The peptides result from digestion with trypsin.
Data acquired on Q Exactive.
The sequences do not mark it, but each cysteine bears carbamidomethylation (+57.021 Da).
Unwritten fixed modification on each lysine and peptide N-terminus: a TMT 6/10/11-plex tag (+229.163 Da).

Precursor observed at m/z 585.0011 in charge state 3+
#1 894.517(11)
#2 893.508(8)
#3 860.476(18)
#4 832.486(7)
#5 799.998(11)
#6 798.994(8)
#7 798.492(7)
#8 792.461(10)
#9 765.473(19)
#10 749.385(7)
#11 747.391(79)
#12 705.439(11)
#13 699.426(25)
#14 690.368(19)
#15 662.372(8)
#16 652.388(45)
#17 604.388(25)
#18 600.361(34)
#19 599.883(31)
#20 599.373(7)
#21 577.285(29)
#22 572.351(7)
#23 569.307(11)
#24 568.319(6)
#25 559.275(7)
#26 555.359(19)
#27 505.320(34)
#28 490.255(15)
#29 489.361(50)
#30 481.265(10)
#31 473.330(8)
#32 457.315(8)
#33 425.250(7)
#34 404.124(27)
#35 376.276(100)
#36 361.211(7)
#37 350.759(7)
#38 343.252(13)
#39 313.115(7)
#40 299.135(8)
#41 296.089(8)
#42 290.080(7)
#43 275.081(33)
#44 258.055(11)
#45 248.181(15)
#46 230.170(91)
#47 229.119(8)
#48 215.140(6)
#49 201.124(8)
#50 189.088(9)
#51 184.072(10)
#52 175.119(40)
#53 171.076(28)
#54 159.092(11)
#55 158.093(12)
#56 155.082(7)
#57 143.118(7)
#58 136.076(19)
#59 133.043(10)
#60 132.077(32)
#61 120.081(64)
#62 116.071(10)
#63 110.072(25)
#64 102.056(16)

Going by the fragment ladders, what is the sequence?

A neutral mass of 1751.981 Da follows from the precursor at m/z 585.0011 with charge 3+.

y series from the C-terminal end, starting value H2O + H+ (19.018):
y1 376.276: +357.258 = K(+229.16)
y2 489.361: +113.085 = L/I
y3 604.388: +115.027 = D
y4 705.439: +101.051 = T
y5 792.461: +87.022 = S
y6 893.508: +101.047 = T
The whole peptide (MH+) lies 859.48 above the last y ion, matching a gap, left open

The b series is read from the N-terminus and starts from a proton (1.007):
b1 361.211: +360.204 = M with the terminal +229.16
b2 490.255: +129.044 = E
b3 577.285: +87.030 = S
b4 690.368: +113.083 = L/I
b5 747.391: +57.023 = G
b6 860.476: +113.085 = L/I

Peptide match MESLGITSTDIK; calc. mass 1751.974 Da. The mass differences alone cannot distinguish L from I.

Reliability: 99%
Annotated peaks: y1 (376.276), y2 (489.361), y3 (604.388), y4 (705.439), y5 (792.461), y6 (893.508), b1 (361.211), b2 (490.255), b3 (577.285), b4 (690.368), b5 (747.391), b6 (860.476), b3-18 (559.275), a4 (662.372), a6 (832.486), immonium E (102.056), tag ion (230.170)